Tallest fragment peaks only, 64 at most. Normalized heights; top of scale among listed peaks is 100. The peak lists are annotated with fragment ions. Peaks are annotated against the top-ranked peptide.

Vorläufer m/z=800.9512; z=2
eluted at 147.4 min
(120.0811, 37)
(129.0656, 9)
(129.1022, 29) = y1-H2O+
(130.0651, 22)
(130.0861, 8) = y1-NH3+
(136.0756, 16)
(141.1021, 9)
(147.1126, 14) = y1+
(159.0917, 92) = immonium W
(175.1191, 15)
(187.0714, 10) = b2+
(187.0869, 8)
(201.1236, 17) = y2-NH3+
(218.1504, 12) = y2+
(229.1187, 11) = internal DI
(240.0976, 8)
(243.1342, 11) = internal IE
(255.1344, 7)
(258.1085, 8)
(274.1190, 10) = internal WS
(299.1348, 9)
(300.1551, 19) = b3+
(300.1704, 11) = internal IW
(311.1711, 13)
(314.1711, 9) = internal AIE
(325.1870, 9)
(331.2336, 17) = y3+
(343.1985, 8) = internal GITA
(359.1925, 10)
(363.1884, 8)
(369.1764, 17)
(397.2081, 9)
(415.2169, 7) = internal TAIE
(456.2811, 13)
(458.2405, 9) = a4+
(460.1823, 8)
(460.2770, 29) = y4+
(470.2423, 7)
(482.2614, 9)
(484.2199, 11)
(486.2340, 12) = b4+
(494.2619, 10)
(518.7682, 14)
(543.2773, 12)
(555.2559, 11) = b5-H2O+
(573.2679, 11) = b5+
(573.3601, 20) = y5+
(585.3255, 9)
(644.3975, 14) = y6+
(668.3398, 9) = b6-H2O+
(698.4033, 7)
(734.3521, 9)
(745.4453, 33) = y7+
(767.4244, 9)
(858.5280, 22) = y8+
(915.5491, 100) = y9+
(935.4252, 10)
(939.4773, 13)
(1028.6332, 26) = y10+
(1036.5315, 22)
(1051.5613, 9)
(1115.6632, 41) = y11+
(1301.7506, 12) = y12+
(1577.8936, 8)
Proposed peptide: ADIWSLGITAIELAK
P(correct): 99%
Modifications: none
Chemical formula: C74H121N17O22
Theoretical neutral mass: 1599.8872 Da
Matched intensity: 62%
Bonds covered: 13 of 14
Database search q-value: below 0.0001
Observed mass: 1599.888 Da
Order taken from the database: A1-D2
Probably mixed in: NPVNYFAEVEQLAFDPSNMPPGIEPSPDK [z=4] - 311.1711 = b3+; 359.1925 = y3+; 543.2773 = y5+; 935.4252 = b8+; 939.4773 = y9+; 1036.5315 = y10+

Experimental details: Derived from Dicentrarchus labrax. The sample: material: liver; time: 85 days of feeding. Digestion protease: trypsin. Recorded on Q Exactive.